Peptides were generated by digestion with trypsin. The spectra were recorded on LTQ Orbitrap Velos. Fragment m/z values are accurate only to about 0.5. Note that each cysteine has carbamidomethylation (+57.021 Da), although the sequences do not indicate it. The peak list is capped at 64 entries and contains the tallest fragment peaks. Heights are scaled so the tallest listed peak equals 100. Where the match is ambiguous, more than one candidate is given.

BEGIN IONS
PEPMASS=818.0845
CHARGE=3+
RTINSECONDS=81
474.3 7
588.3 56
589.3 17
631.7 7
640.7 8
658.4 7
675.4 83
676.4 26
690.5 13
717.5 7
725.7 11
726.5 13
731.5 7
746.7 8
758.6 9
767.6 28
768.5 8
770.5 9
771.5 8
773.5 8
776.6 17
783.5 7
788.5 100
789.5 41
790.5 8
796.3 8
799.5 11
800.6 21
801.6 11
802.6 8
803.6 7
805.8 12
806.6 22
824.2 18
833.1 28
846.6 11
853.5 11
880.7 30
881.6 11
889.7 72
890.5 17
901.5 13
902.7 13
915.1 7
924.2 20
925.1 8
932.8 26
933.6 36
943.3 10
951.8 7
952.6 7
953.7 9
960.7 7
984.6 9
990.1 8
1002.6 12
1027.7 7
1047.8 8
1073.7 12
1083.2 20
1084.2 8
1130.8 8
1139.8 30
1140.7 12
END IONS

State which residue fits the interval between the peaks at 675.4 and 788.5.
A residue mass of 113.1, that of leucine or isoleucine (L/I), matches the observed gap of 113.1.

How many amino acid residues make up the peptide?
Peptide length = 24 residues.

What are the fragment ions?
474.3: y4, 588.3: y5, 675.4: y6, 788.5: y7, 901.5: y8, 1002.6: y9, 1073.7: y10, 690.5: b14++, 776.6: b16++, 833.1: b17++, 889.7: b18++, 990.1: b20++, 1047.8: b21++, 1083.2: b22++, 1139.8: b23++, 658.4: y6-NH3, 770.5: y7-H2O, 984.6: y9-H2O, 924.2: b19-H2O++, 1130.8: b23-H2O++, 589.3: y5 iso1, 676.4: y6 iso1, 789.5: y7 iso1

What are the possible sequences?
ANYSNPPAHGASIVATILSNDALR, 99%